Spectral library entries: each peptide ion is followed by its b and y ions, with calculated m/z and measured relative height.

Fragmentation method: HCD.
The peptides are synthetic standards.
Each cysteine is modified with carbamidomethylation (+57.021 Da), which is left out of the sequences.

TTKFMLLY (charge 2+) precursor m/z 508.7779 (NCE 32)
182.081 | 999 "y1"
203.103 | 30 "b2"
295.165 | 210 "y2"
331.198 | 40 "b3"
361.699 | 30 "b6++"
478.266 | 90 "b4"
609.307 | 230 "b5"
722.391 | 599 "b6"
814.453 | 90 "y6"
835.475 | 130 "b7"
915.501 | 20 "y7"

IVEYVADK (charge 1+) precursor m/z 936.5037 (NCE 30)
213.160 | 400 "b2"
262.140 | 180 "y2"
333.177 | 619 "y3"
342.202 | 999 "b3"
432.245 | 490 "y4"
505.266 | 839 "b4"
595.309 | 380 "y5"
604.334 | 310 "b5"
724.351 | 400 "y6"

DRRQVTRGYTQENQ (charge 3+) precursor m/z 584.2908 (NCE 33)
147.076 | 619 "y1"
214.622 | 238 "b3++"
261.119 | 285 "y2"
272.135 | 48 "b2"
278.651 | 143 "b4++"
378.709 | 95 "b6++"
456.760 | 238 "b7++"
485.270 | 48 "b8++"
566.802 | 95 "b9++"
617.326 | 285 "b10++"
681.355 | 381 "b11++"
740.369 | 48 "y12++"
745.877 | 999 "b12++"
756.411 | 143 "b6"
802.898 | 951 "b13++"

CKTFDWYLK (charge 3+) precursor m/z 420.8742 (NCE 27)
147.113 | 529 "y1"
212.134 | 40 "y3++"
260.197 | 589 "y2"
289.133 | 200 "b2"
305.173 | 60 "y4++"
326.642 | 190 "b5++"
362.687 | 20 "y5++"
390.181 | 190 "b3"
419.681 | 80 "b6++"
423.260 | 999 "y3"
537.249 | 160 "b4"
550.792 | 40 "y8++"
557.755 | 10 "b8++"
609.340 | 679 "y4"
652.276 | 450 "b5"
724.366 | 300 "y5"
838.355 | 120 "b6"
871.435 | 30 "y6"
972.483 | 20 "y7"
1001.419 | 40 "b7"

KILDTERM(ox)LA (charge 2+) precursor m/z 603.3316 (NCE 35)
203.139 | 29 "y2"
242.186 | 264 "b2"
355.270 | 147 "b3"
428.748 | 59 "b7++"
470.297 | 88 "b4"
502.266 | 59 "b8++"
506.276 | 88 "y4"
558.808 | 29 "b9++"
635.318 | 59 "y5"
736.366 | 352 "y6"
851.393 | 441 "y7"
856.489 | 29 "b7"
964.477 | 999 "y8"
1077.561 | 264 "y9"

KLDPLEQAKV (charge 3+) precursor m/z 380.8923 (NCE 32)
118.086 | 393 "y1"
159.113 | 605 "y3++"
242.186 | 151 "b2"
246.181 | 787 "y2"
317.218 | 333 "y3"
357.213 | 999 "b3"
445.277 | 182 "y4"
454.266 | 848 "b4"
567.350 | 515 "b5"
574.320 | 212 "y5"

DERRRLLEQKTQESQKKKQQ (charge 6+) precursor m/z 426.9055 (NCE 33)
147.076 | 999 "y1"
238.465 | 37 "b5+++"
266.166 | 55 "y4++"
275.135 | 111 "y2"
313.854 | 74 "b7+++"
330.214 | 74 "y5++"
356.868 | 204 "b8+++"
399.555 | 740 "b9+++"
403.230 | 426 "y3"
411.558 | 92 "y10+++"
413.736 | 370 "b6++"
437.759 | 204 "y7++"
442.253 | 870 "b10+++"
454.256 | 92 "y11+++"
502.280 | 296 "y8++"
518.622 | 185 "b12+++"
531.325 | 259 "y4"
534.799 | 333 "b8++"
561.636 | 259 "b13+++"
590.647 | 333 "b14+++"
598.828 | 314 "b9++"
633.333 | 185 "b15+++"
662.876 | 92 "b10++"

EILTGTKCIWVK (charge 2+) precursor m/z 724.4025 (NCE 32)
147.113 | 639 "y1"
243.134 | 999 "b2"
246.181 | 480 "y2"
356.218 | 190 "b3"
432.261 | 300 "y3"
457.266 | 70 "b4"
467.763 | 20 "y7++"
496.273 | 200 "y8++"
545.345 | 100 "y4"
546.797 | 609 "y9++"
603.339 | 709 "y10++"
615.335 | 30 "b6"
659.881 | 120 "y11++"
705.375 | 280 "y5"
743.430 | 30 "b7"
833.470 | 180 "y6"
903.460 | 190 "b8"
934.518 | 100 "y7"
991.539 | 719 "y8"
1016.544 | 250 "b9"
1092.587 | 819 "y9"
1202.624 | 90 "b10"
1205.671 | 410 "y10"
1301.692 | 60 "b11"

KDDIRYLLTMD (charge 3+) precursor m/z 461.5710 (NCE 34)
134.045 | 999 "y1"
244.129 | 50 "b2"
265.085 | 180 "y2"
314.674 | 30 "b5++"
359.156 | 70 "b3"
396.206 | 60 "b6++"
452.748 | 360 "b7++"
509.290 | 300 "b8++"
559.814 | 220 "b9++"
625.334 | 20 "b10++"
628.341 | 30 "b5"
791.405 | 30 "b6"
904.489 | 90 "b7"
1017.573 | 70 "b8"
1118.620 | 40 "b9"

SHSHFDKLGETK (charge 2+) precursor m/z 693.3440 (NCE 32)
147.113 | 50 "y1"
225.098 | 999 "b2"
248.160 | 350 "y2"
312.130 | 220 "b3"
434.225 | 160 "y4"
581.299 | 230 "y10++"
620.291 | 110 "b11++"
649.828 | 160 "y11++"
675.404 | 170 "y6"
711.284 | 100 "b6"
790.430 | 170 "y7"
937.499 | 250 "y8"
1074.558 | 280 "y9"
1138.528 | 90 "b10"
1161.590 | 380 "y10"

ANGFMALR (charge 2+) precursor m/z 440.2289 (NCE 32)
175.119 | 190 "y1"
186.087 | 200 "b2"
243.109 | 100 "b3"
245.644 | 20 "y4++"
288.203 | 100 "y2"
319.178 | 10 "y5++"
359.240 | 450 "y3"
490.281 | 999 "y4"
637.349 | 180 "y5"
694.370 | 589 "y6"
808.413 | 40 "y7"

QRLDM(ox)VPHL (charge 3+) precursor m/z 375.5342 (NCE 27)
132.102 | 220 "y1"
183.610 | 40 "y3++"
257.143 | 70 "b4++"
269.161 | 569 "y2"
285.167 | 70 "b2"
330.660 | 40 "b5++"
366.214 | 999 "y3"
398.251 | 80 "b3"
465.282 | 90 "y4"
497.250 | 170 "b8++"
498.768 | 60 "y8++"
513.278 | 400 "b4"
612.317 | 50 "y5"
660.313 | 210 "b5"
759.382 | 50 "b6"